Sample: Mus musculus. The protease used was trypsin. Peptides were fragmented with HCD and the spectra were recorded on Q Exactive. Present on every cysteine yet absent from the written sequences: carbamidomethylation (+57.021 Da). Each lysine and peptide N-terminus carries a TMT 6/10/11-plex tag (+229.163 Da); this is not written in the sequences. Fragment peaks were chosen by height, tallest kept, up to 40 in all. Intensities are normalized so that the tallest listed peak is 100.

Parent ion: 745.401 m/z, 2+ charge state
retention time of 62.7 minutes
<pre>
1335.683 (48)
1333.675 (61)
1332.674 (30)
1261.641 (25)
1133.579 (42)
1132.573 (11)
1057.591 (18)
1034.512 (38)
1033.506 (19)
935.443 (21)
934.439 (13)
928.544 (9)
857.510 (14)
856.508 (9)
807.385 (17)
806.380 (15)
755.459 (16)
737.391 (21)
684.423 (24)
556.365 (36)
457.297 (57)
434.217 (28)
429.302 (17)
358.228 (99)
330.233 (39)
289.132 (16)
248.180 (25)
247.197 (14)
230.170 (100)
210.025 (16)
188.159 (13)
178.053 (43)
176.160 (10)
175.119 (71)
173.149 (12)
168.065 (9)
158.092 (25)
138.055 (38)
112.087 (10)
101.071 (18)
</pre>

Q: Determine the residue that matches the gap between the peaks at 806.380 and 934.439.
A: The gap equals 128.059 and corresponds to glutamine (Q), which has a residue mass of 128.059.

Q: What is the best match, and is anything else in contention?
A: QVVQATAEQMR
Confidence in the match: 99%

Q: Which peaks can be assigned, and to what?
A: whole tag at 230.170; b1 at 358.228; y1 at 175.119; b2 at 457.297; a1 at 330.233; b3 at 556.365; y3 at 434.217; y1-NH3 at 158.092; b4 at 684.423; y9 at 1033.506; Imm-Q at 101.071; a2 at 429.302; y2-NH3 at 289.132; b5 at 755.459; y7 at 806.380; y8 at 934.439; y10 at 1132.573; Imm-R-NH3 at 112.087; b6 at 856.508

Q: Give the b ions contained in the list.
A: b1, b2, b3, b4, b5 and b6.

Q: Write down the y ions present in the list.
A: y1, y3, y7, y8, y9 and y10.

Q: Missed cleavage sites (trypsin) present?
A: No missed sites.